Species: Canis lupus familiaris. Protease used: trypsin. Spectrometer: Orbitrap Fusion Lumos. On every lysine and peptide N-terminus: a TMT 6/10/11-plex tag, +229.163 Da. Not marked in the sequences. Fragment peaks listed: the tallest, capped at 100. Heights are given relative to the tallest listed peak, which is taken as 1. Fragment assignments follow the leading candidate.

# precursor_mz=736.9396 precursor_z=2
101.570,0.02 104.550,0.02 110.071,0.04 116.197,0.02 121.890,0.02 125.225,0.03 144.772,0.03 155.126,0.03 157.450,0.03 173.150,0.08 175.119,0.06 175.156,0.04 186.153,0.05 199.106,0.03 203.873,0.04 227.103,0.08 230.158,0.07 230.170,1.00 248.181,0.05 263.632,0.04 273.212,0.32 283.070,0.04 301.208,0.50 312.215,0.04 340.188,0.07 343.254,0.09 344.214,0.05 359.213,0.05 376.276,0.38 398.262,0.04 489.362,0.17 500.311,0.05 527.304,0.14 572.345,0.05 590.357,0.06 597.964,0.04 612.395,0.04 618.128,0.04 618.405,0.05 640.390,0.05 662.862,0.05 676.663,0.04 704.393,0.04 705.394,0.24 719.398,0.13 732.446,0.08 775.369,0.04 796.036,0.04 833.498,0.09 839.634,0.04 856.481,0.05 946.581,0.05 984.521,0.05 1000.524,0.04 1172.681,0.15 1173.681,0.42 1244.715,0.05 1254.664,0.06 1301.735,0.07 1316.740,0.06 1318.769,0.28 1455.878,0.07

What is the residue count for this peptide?
Peptide length = 9 residues.

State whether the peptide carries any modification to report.
None.

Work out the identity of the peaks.
* 230.170 = tag ion
* 301.208 = b1
* 376.276 = y1
* 273.212 = a1
* 489.362 = y2
* 1172.681 = y8
* 527.304 = b3
* 833.498 = y5
* 732.446 = y4
* 340.188 = int. PEL
* 946.581 = y6
* 984.521 = b7
* 640.390 = b4
* 618.405 = y3
* 398.262 = b2
* 612.395 = a4

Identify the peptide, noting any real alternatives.
APELTNELK (secure, 99%)